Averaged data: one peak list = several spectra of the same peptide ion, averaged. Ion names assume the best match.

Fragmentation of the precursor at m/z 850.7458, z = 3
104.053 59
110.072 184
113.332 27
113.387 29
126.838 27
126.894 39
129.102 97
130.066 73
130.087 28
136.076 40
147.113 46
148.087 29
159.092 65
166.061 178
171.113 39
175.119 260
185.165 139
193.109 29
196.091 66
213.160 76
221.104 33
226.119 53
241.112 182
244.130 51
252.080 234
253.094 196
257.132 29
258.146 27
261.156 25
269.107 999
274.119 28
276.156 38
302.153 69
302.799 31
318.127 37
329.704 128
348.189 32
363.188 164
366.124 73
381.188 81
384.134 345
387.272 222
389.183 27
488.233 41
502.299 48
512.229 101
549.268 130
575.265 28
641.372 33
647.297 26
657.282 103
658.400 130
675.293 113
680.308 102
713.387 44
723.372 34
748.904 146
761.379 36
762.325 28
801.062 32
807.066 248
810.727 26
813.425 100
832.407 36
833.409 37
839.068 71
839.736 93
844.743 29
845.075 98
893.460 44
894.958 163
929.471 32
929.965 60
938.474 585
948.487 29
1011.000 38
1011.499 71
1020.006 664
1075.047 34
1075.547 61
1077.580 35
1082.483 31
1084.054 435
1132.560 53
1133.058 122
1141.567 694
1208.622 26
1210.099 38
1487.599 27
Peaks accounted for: 175.119 is y1, 387.272 is y3, 502.299 is y4, 658.400 is y5, 329.704 is y5++, 713.387 is y12++, 748.904 is y13++, 813.425 is y14++, 894.958 is y15++, 938.474 is y16++, 1020.006 is y17++, 1084.054 is y18++, 1141.567 is y19++, 761.379 is y19+++, 1210.099 is y20++, 807.066 is y20+++, 269.107 is b2, 384.134 is b3, 512.229 is b4, 675.293 is b5, 762.325 is b6, 1082.483 is b18++, 641.372 is y5-NH3, 893.460 is y7-NH3, 1077.580 is y9-NH3, 1208.622 is y10-NH3, 929.471 is y16-H2O++, 929.965 is y16-NH3++, 1011.000 is y17-H2O++, 1011.499 is y17-NH3++, 1075.047 is y18-H2O++, 1075.547 is y18-NH3++, 1132.560 is y19-H2O++, 1133.058 is y19-NH3++, 366.124 is b3-H2O, 657.282 is b5-H2O, 241.112 is a2, 647.297 is a5, 844.743 is parent-H2O+++, 845.075 is parent-NH3+++, 185.165 is int. VI-CO, 213.160 is int. VI, 244.130 is int. DK, 253.094 is int. HD, 381.188 is int. HDK, 104.053 is immonium M, 110.072 is immonium H, 136.076 is immonium Y
Leading candidate: MHDKYSYEASLMALHDRDVIR - confident, 99%
Modified residues: none
Formula: C110H172N32O34S2
Monoisotopic mass: 2549.2155 Da
Cleavages seen: 13 of 20
Source protein: Formate acetyltransferase 1 (pflB, P09373)
Position in protein: 501-521
Order not fixed by the main ion series: S10-D16, V19-I20

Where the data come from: The analysed material came from Escherichia coli. Fragmentation was carried out by HCD.